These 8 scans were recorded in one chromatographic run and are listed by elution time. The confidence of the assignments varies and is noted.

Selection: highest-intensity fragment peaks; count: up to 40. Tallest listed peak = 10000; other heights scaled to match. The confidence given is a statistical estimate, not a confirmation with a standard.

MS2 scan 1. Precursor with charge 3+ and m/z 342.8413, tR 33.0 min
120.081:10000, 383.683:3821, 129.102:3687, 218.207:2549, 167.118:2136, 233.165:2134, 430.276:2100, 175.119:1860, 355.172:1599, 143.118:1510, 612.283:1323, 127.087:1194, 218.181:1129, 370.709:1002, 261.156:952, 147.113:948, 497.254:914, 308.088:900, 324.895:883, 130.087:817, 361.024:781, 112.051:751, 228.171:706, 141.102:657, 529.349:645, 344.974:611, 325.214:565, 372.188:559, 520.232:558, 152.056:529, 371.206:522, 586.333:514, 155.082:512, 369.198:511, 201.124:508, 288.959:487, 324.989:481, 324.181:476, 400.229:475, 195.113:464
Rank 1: FIGPDQH(cam)R - probable
Peak annotations:
imm F	120.08
internal-GP-CO	127.09
internal-GP	155.08
y1	175.12
a2	233.17
b2	261.16
y5(2+)	355.17
y2	369.20
y6(2+)	383.68
y3	497.25
y4	612.28

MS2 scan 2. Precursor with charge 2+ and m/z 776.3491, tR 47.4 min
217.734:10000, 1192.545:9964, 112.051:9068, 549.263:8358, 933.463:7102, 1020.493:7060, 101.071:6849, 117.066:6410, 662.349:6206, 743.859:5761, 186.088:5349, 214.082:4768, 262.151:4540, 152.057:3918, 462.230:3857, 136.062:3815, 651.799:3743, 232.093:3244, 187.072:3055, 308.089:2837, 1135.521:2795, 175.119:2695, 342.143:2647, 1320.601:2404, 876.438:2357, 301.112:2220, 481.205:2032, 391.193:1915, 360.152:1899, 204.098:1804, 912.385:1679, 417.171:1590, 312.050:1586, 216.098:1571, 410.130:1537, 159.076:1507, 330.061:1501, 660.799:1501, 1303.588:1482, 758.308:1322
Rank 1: (cam)-SSQGDSGVDLSAESR - favoured
Peak annotations:
imm Q	101.07
a1	117.07
internal-SA	159.08
y1	175.12
internal-QG	186.09
a2	204.10
b2-H2O	214.08
internal-SQ	216.10
b2	232.09
y2	262.15
internal-QGD	301.11
b3-H2O	342.14
b3	360.15
y3	391.19
b4	417.17
y4	462.23
y5	549.26
y13-H2O(2+)	651.80
y13(2+)	660.80
y6	662.35
y8	876.44
y9	933.46
y10	1020.49
y11	1135.52
y12	1192.55
y13	1320.60

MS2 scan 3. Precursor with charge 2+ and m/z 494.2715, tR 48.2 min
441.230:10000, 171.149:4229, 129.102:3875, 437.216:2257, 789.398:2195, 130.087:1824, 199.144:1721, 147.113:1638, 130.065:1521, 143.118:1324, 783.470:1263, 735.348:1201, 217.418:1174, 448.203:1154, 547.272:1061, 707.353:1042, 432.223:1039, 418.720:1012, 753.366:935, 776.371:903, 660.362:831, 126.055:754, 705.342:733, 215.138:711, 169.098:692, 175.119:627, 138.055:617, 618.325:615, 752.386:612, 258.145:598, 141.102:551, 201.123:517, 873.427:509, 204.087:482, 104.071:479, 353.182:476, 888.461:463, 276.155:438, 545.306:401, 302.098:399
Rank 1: VVEIVD(cam)EK - favoured
Peak annotations:
y1-H2O	129.10
y1-NH3	130.09
y1	147.11
a2	171.15
b2	199.14
y2-H2O	258.15
y2	276.16
y3	448.20
y4	547.27
y5	660.36
y6	789.40
y7	888.46

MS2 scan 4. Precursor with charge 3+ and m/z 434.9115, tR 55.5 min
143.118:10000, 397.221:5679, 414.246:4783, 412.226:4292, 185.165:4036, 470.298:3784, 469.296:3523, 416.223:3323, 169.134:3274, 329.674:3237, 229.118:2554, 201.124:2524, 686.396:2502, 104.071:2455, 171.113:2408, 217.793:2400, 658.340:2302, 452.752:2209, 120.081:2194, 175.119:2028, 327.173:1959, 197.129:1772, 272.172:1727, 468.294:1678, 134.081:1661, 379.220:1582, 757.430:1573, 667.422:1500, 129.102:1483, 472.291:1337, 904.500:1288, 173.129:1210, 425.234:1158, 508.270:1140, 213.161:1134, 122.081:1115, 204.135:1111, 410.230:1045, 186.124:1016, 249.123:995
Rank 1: GIVEFASK(cam)PAAR - favoured
Peak annotations:
imm F	120.08
a2	143.12
b2	171.11
y1	175.12
y7(2+)	379.22
y4-NH3	397.22
y4	414.25
y8(2+)	452.75
y9-H2O(2+)	508.27
y6	686.40
y7	757.43
y8	904.50

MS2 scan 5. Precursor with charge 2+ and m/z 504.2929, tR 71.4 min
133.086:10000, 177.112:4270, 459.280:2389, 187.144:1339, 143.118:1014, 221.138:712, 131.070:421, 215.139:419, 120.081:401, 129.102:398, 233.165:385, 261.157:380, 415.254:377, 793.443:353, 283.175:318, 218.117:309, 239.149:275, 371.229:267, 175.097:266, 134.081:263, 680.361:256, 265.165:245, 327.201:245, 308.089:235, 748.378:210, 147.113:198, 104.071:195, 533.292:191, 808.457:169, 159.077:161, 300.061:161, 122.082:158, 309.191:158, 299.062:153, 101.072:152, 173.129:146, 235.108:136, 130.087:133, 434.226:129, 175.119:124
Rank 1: TIIFVE(cam)TK - uncertain
Peak annotations:
imm F	120.08
y1-H2O	129.10
y1-NH3	130.09
y1	147.11
a2	187.14
b2	215.14
y3	434.23
y4	533.29
y5	680.36
y6	793.44

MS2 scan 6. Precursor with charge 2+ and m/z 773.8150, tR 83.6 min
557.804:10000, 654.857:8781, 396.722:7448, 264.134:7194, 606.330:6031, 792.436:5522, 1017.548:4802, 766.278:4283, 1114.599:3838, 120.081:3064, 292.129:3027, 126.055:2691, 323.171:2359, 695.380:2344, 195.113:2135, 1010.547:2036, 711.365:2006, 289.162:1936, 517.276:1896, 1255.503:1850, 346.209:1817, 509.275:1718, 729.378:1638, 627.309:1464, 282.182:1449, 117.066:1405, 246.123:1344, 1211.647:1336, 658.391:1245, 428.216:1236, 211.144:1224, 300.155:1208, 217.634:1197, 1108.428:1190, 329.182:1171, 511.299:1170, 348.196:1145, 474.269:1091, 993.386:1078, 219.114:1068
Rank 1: (cam)-SFFDNISC(cam)DDNR - outside chance
Peak annotations:
a1	117.07
imm F	120.08
a2	264.13
y2	289.16
b2	292.13
y6	766.28
y9	1108.43
y10	1255.50

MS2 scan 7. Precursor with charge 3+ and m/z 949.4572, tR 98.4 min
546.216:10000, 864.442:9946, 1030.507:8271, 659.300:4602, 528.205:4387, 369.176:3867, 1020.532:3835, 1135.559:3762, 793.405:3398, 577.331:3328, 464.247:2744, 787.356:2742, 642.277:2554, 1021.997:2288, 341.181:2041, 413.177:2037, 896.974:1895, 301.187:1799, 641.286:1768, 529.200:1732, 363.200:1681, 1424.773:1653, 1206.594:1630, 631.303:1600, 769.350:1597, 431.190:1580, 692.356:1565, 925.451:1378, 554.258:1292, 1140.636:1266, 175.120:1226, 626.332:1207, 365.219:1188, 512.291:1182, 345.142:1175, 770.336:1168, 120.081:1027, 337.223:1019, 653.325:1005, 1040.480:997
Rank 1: (cam)-SGTQDIQPGPLFNNNADGVATDITSTR - favoured
Peak annotations:
imm F	120.08
y1	175.12
internal-TQD	345.14
y3	363.20
internal-PGPL	365.22
b4-H2O	413.18
b4	431.19
y4	464.25
internal-PGPLF	512.29
b5-H2O	528.21
b5	546.22
y5	577.33
internal-PGPLFN	626.33
a6	631.30
b6-H2O	641.29
b6-NH3	642.28
b6	659.30
y6	692.36
b7-H2O	769.35
b7-NH3	770.34
b7	787.36
y7	793.41
y8	864.44
y10	1020.53
y20-NH3(2+)	1022.00
y20(2+)	1030.51
y11	1135.56
y12	1206.59

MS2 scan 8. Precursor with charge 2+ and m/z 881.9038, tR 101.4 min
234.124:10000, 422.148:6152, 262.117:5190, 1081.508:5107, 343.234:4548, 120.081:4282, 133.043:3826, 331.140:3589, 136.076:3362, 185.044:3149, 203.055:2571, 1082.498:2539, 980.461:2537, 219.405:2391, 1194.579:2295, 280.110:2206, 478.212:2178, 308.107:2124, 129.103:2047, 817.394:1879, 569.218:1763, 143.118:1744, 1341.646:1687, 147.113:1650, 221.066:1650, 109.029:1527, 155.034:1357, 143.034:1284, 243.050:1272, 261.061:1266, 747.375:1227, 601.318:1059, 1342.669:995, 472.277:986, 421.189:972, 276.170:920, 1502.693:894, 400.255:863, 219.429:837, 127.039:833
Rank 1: (cam)-GFC(cam)FITYTDEEPVK - favoured
Peak annotations:
imm F	120.08
y1-H2O	129.10
imm C(cam)	133.04
imm Y	136.08
y1	147.11
a2	234.12
b2	262.12
internal-FC(cam)-CO	280.11
internal-FC(cam)	308.11
y3	343.23
internal-C(cam)FI	421.19
b3	422.15
y4	472.28
b4	569.22
y5	601.32
y7	817.39
y8	980.46
y9	1081.51
y10	1194.58
y11	1341.65

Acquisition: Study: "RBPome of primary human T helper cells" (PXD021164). Species of origin: Homo sapiens. Experimental condition: material: CD4+ T helper cells (TH0 culture); treatment: UV crosslinking; extract: oligo-dT RNA interactome capture eluate, RNase treated. Protease used: trypsin. Peptides were fragmented with HCD and the spectra were recorded on Q Exactive HF.